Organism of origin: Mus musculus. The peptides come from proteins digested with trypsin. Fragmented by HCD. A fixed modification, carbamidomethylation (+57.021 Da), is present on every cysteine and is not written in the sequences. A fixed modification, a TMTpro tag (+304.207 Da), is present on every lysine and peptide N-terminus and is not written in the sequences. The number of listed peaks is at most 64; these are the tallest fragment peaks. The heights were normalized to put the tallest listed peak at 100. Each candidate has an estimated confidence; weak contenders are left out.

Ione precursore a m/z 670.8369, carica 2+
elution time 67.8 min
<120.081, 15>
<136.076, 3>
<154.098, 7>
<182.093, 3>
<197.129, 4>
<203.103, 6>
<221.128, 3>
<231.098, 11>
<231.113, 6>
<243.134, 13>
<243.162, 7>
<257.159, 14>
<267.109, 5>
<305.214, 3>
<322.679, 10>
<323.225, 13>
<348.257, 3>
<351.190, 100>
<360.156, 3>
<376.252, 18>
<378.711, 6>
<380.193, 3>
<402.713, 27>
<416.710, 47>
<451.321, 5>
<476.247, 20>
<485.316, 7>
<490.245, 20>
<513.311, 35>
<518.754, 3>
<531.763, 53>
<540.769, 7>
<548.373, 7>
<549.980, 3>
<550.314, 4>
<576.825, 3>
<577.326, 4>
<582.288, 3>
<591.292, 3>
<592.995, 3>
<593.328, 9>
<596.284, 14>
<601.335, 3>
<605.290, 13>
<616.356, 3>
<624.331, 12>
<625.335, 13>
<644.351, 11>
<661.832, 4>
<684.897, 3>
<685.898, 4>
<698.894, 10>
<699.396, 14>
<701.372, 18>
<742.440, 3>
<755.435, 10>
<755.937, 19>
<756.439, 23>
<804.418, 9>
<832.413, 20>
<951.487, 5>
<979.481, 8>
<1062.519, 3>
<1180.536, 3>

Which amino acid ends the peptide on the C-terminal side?
L/I = leucine or isoleucine.

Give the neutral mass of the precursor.
M = (m/z − 1.00728) × 2 = 1339.659 Da.

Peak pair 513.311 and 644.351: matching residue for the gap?
Gap 131.040: methionine (M), residue mass 131.040.

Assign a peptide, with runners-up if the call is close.
#1 AHMGMFTEL (confidence 99%)

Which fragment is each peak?
351.190: b(4)^2
531.763: b(7)-18^2
416.710: b(5)^2
513.311: b(2)
832.413: b(5)
490.245: b(6)^2
376.252: b(1)
701.372: b(4)
120.081: immonium F
596.284: b(8)-18^2
243.134: y(2)-18
605.290: b(8)^2
231.098: int(TE)
644.351: b(3)
804.418: a(5)
979.481: b(6)
540.769: b(7)^2
485.316: a(2)
203.103: int(TE-28)
951.487: a(6)
661.832: prec-18^2
1062.519: b(7)-18
348.257: a(1)
616.356: a(3)
305.214: cleaved tag

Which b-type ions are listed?
b1, b2, b3, b4, b5, b6, b7 and b8.

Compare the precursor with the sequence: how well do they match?
Theoretical m/z 670.8367; mass error +0.2 ppm.